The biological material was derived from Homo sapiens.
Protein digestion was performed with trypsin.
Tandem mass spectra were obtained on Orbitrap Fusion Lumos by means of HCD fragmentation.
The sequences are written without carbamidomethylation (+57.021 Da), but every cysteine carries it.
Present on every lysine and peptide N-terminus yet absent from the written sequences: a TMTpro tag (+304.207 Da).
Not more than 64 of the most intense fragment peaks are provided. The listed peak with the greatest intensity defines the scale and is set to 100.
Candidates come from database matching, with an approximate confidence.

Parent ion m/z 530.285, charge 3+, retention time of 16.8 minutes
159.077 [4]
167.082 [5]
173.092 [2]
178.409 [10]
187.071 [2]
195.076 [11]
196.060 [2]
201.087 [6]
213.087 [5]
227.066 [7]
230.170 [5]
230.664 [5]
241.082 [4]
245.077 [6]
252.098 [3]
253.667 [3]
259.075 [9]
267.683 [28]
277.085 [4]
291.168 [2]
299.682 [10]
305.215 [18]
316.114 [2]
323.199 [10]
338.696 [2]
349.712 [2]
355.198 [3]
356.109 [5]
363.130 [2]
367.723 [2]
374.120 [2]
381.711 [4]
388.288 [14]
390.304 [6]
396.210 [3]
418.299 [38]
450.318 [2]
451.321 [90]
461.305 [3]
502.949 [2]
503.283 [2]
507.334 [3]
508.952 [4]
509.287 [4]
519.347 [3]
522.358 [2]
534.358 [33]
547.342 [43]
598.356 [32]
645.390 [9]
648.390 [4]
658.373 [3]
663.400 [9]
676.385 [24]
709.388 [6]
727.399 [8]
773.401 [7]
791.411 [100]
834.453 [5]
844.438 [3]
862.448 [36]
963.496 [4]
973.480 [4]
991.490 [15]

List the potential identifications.
* LEEDAEM[+15.9949]K: 0.99

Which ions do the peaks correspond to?
159.077 [internal DA-CO], 173.092 [internal AE-CO], 187.071 [internal DA], 201.087 [internal AE], 227.066 [internal ED-H2O], 245.077 [internal ED], 259.075 [internal EM[+15.9949]-H2O], 267.683 [y2-CH4SO 2+], 277.085 [internal EM[+15.9949]], 291.168 [y2-NH3 2+], 299.682 [y2 2+], 305.215 [intact tag], 316.114 [internal EDA], 355.198 [y3-H2O 2+], 356.109 [internal EED-H2O], 374.120 [internal EED], 390.304 [a1], 418.299 [b1], 451.321 [y1], 508.952 [precursor-CH4SO 3+], 509.287 [precursor-CH4SO 3+ 13C], 519.347 [a2], 534.358 [y2-CH4SO], 547.342 [b2], 598.356 [y2], 648.390 [a3], 658.373 [b3-H2O], 663.400 [y3-CH4SO], 676.385 [b3], 709.388 [y3-H2O], 727.399 [y3], 773.401 [b4-H2O], 791.411 [b4], 834.453 [a5], 844.438 [b5-H2O], 862.448 [b5], 963.496 [a6], 973.480 [b6-H2O], 991.490 [b6]

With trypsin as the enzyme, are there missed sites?
None present.

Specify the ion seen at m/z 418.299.
m/z 418.299 represents b1, namely the first residue (L), charge 1+.

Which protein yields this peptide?
Lupus La protein (SSB, P05455), residues 217 to 224.

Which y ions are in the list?
y1, y2 and y3.